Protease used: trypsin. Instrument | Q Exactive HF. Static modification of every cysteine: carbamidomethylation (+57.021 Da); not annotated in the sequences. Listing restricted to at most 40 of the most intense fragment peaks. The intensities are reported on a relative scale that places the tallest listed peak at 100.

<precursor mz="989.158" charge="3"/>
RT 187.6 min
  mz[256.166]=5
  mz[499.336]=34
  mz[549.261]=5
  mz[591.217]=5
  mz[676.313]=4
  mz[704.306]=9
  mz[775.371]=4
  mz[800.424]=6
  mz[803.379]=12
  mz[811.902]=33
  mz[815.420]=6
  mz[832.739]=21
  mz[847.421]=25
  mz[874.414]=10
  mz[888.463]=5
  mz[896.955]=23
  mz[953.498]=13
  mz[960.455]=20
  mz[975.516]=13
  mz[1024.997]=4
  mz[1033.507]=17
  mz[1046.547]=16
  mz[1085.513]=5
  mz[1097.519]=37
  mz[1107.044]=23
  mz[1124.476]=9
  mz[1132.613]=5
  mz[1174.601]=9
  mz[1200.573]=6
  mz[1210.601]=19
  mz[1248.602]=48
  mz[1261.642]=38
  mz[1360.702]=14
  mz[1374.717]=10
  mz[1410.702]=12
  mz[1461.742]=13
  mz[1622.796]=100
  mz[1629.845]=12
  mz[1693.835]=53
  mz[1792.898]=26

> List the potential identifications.
VVGVDPGEFCIVAPDTVIHCEGDPVKR, probability 0.99

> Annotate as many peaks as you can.
256.166 is b3 | 499.336 is y4 | 549.261 is y9^2 | 704.306 is PGEFCI internal | 800.424 is y7 | 811.902 is y14^2 | 847.421 is y15^2 | 896.955 is y16^2 | 953.498 is y17^2 | 960.455 is y8 | 1024.997 is y18-NH3^2 | 1033.507 is y18^2 | 1097.519 is y9 | 1107.044 is y19^2 | 1210.601 is y10 | 1248.602 is y22^2 | 1622.796 is y14 | 1693.835 is y15 | 1792.898 is y16